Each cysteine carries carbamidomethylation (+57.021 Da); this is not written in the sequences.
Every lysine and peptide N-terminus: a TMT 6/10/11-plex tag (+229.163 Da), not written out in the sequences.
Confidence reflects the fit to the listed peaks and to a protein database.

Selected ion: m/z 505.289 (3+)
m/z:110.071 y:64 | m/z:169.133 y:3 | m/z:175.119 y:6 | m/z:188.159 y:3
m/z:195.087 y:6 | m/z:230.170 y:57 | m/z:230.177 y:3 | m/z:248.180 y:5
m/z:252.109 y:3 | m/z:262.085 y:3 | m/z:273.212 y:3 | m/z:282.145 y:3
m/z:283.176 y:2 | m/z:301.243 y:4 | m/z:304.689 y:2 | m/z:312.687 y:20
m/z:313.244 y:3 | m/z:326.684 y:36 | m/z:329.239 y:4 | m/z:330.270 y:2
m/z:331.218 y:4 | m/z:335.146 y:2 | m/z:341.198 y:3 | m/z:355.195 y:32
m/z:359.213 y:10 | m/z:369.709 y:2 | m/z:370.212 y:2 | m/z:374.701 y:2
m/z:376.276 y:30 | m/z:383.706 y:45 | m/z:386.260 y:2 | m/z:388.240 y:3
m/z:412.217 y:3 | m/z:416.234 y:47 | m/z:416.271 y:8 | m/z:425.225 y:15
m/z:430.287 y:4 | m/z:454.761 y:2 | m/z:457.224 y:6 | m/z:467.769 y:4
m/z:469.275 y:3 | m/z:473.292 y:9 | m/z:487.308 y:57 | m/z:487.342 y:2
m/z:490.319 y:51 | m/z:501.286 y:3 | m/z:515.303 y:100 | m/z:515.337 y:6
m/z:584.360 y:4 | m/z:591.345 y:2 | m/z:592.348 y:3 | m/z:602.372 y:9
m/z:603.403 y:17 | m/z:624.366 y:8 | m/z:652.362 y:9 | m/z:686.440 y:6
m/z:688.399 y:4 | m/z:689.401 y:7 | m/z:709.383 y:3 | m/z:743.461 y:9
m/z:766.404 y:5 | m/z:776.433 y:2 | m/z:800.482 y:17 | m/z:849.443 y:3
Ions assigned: y1 = 175.119 | y5 = 591.345 | y6 = 688.399 | b1 = 329.239 | b2 = 416.271 | b3 = 515.337 | b4 = 602.372 | b4-H2O = 584.360 | a1 = 301.243 | a3 = 487.342 | immonium H = 110.071 | tag ion = 230.170
Call: VSVSHSPTTLTR
ID confidence: 0.90
Mods: only the fixed ones
Calculated mass: 1512.8463 Da
Bond coverage: 7 of 11
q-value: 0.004
Neutral mass: 1512.845 Da
Order taken from the database: H5-S6, T8-T11
Looks chimeric with: EGVHGGM(+15.99)INK, charge 3, m/z 505.95; its peaks: y1 = 376.276 | b2 = 416.234 | y2 = 490.319 | b3 = 515.303 | y3 = 603.403 | b4 = 652.362 | b5 = 709.383 | b6 = 766.404

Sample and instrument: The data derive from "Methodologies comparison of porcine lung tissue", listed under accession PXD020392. The specimen is from Sus scrofa domesticus. Conditions of this sample: material: lung tissue; tmt mix: control and hydrogen sulfide inhalation lung samples; fraction: fraction 4. Cleavage enzyme: trypsin. Instrument = Orbitrap Fusion Lumos; fragmentation = HCD.